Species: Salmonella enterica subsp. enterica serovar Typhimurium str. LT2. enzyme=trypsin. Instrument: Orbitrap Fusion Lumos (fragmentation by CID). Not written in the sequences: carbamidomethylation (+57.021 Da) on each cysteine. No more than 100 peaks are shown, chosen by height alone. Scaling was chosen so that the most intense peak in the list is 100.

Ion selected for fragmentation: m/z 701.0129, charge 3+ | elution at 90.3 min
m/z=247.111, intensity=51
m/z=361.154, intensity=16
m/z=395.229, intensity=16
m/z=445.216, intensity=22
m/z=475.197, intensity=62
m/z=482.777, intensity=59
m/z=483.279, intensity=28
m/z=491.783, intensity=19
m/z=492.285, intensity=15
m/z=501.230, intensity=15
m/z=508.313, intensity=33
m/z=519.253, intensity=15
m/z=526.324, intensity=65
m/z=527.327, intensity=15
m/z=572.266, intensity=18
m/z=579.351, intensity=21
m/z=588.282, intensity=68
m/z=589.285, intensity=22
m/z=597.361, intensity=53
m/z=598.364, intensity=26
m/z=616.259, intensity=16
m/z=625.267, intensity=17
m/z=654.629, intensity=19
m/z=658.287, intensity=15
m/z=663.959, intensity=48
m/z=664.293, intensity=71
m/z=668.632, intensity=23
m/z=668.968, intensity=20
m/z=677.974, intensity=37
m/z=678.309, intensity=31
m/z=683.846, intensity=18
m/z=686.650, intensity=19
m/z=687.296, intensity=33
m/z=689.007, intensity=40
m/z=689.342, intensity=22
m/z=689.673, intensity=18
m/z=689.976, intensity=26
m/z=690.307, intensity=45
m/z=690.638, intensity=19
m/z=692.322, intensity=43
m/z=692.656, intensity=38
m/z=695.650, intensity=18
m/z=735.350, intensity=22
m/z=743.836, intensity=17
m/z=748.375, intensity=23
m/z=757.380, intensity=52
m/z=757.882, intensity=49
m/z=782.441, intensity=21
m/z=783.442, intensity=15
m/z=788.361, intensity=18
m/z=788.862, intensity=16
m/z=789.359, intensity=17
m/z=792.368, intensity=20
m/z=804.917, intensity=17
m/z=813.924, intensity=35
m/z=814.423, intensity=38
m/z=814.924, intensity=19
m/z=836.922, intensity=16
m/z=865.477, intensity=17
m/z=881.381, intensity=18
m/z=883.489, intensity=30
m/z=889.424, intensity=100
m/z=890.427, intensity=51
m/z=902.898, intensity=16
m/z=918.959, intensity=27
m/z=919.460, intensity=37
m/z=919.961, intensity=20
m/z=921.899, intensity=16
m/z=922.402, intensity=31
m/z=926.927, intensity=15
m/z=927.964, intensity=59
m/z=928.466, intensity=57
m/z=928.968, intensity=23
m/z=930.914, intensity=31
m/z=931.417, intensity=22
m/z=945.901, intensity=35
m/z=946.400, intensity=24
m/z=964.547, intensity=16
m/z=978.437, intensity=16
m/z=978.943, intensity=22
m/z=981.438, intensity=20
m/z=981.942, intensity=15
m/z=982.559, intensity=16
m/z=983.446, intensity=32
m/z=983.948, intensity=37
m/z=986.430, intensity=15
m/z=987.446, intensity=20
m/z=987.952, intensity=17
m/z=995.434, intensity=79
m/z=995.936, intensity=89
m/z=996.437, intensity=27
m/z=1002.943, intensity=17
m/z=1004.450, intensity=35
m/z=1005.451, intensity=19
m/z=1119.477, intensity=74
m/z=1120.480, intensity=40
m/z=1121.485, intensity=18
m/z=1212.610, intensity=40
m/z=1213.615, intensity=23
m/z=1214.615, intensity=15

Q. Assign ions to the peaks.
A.
y2 +PM: 247.111
y4 +GG: 361.154
y5 +N: 475.197
y6 +I: 588.282
y7 +F: 735.350
y8 +G: 792.368
y9 +P: 889.424
y10 +D: 1004.450
y11 +D: 1119.477
b5: 526.324
b6 +A: 597.361
b9 +GGA: 782.441
b10 +T: 883.489
b11 +V: 982.559
b13 +DD: 1212.610
b4-H2O: 395.229
b5-H2O: 508.313
b6-H2O: 579.351
b10-H2O: 865.477
b11-H2O: 964.547
b5 13C: 527.327
y6 13C: 589.285
b6 13C: 598.364
b9 13C: 783.442
y9 13C: 890.427
y10 13C: 1005.451
y11 13C: 1120.480
y11 13C2: 1121.485
b13 13C: 1213.615
b13 13C2: 1214.615

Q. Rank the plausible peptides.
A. EVLALAGGATVDDPGFINGGPM
Chance of being right: 99%

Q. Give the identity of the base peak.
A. Peak at m/z 889.424, assigned y9: the last 9 residues (PGFINGGPM), charge 1+.

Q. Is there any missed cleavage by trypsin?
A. It has none.

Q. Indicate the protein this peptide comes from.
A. Cobalamin reductase PduS (pduS, Q9XDM9, Salmonella typhimurium), residues 196 to 217; the same sequence is also encoded elsewhere (other genes: 20).

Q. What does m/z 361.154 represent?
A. The ion y4 gives the peak at m/z 361.154; it corresponds to the last 4 residues (GGPM), charge 1+.